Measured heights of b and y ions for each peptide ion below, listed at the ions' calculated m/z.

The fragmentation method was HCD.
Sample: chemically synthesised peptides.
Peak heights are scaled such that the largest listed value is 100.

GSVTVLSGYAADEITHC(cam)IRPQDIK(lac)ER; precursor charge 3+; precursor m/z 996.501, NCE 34
175.12 (81) "y1"
244.13 (23) "b3"
304.16 (7) "y2"
345.18 (44) "b4"
444.25 (18) "b5"
504.28 (17) "y3"
617.36 (100) "y4"
732.39 (11) "y5"
935.48 (13) "b10"
957.50 (36) "y7"
1172.57 (48) "y19²⁺"
1363.67 (16) "b14"

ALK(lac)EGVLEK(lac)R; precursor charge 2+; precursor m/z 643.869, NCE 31
175.12 (83) "y1"
185.13 (16) "b2"
286.16 (1) "b5²⁺"
375.24 (100) "y2"
385.24 (52) "b3"
387.23 (2) "y6²⁺"
451.75 (1) "y7²⁺"
504.28 (25) "y3"
551.81 (14) "y8²⁺"
571.31 (2) "b5"
608.35 (1) "y9²⁺"
617.36 (42) "y4"
670.38 (1) "b6"
716.43 (8) "y5"
773.45 (58) "y6"
783.46 (1) "b7"
902.49 (71) "y7"
1102.61 (18) "y8"
1112.62 (1) "b9"

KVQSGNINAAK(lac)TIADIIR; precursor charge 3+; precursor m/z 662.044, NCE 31
175.12 (100) "y1"
228.17 (7) "b2"
288.20 (17) "y2"
350.72 (1) "y6²⁺"
401.25 (11) "y7²⁺"
401.29 (11) "y3"
456.75 (15) "b9²⁺"
501.30 (23) "y8²⁺"
516.31 (24) "y4"
572.34 (2) "y10²⁺"
587.35 (61) "y5"
592.33 (1) "b11²⁺"
614.33 (8) "b6"
642.85 (2) "b12²⁺"
699.39 (3) "b13²⁺"
700.44 (28) "y6"
727.41 (17) "b7"
734.91 (8) "b14²⁺"
742.93 (1) "y13²⁺"
771.44 (5) "y14²⁺"
801.48 (76) "y7"
814.95 (1) "y15²⁺"
841.45 (20) "b8"
878.98 (3) "y16²⁺"
912.49 (13) "b9"
983.53 (17) "b10"
1001.60 (17) "y8"
1072.64 (9) "y9"
1143.67 (3) "y10"
1183.64 (1) "b11"
1257.72 (4) "y11"
1370.80 (2) "y12"